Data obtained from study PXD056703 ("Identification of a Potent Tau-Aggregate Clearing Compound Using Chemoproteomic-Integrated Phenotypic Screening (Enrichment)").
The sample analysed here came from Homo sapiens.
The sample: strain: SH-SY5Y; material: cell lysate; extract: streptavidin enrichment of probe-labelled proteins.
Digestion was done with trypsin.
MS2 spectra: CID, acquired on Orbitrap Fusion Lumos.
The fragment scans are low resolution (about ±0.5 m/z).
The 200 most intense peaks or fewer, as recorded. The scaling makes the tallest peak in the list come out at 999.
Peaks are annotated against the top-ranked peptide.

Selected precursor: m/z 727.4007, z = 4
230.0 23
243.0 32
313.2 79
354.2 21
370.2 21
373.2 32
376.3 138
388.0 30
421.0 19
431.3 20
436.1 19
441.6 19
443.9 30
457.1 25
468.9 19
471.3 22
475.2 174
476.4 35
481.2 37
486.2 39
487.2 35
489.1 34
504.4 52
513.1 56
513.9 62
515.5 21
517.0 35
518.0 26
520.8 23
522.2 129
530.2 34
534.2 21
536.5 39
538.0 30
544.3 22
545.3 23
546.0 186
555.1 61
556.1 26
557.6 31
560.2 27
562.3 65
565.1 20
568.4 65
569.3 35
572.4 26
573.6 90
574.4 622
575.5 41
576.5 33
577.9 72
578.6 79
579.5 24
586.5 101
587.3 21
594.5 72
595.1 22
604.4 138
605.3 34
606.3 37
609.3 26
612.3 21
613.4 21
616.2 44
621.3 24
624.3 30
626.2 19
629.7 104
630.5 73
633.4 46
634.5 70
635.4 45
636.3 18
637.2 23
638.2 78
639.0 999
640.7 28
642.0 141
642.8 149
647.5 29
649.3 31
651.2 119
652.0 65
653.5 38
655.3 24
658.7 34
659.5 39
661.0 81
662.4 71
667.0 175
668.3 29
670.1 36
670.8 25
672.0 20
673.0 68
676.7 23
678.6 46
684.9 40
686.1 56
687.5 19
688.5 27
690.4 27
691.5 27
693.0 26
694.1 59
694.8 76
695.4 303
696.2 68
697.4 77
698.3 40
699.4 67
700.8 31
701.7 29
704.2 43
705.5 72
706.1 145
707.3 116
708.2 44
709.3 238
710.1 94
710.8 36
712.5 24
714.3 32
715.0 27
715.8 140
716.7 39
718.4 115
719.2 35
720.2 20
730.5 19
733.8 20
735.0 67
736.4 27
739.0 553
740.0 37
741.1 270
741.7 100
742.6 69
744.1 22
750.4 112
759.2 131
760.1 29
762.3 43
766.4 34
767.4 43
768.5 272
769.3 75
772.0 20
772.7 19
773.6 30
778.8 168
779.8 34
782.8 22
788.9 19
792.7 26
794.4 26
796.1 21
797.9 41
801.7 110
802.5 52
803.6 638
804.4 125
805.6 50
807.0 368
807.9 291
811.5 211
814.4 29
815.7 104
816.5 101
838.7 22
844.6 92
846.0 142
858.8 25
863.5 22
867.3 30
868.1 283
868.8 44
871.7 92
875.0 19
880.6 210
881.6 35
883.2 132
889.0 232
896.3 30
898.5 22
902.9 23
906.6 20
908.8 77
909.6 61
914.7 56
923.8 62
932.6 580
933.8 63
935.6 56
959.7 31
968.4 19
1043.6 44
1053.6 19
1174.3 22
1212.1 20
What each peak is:
376.3	y1
475.2	y2
604.4	y3
546.0	y5++
574.4	y6++
639.0	y7++
695.4	y8++
739.0	y9++
803.6	y10++
868.1	y11++
932.6	y12++
846.0	y16+++
889.0	y17+++
486.2	b4
1043.6	b7
522.2	b7++
651.2	b9++
715.8	b10++
759.2	b11++
815.7	b12++
880.6	b13++
844.6	b18+++
750.4	b11-H2O++
807.0	b12-H2O++
476.4	y2 M+1
605.3	y3 M+1
First choice: IEENSLK[+229.1629]EEESIEGEK[+229.1629]EVK[+229.1629] (0.99)
Modifications: a TMT 6/10/11-plex tag on K7, a TMT 6/10/11-plex tag on K16 and a TMT 6/10/11-plex tag on K19
Share of listed intensity explained: 42%
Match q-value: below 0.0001
Protein match: Chromodomain-helicase-DNA-binding protein 4 (CHD4, Q14839)
Protein positions: 1566-1584
Residues the ladder does not order: I1-E2, S5-K7, E15-K16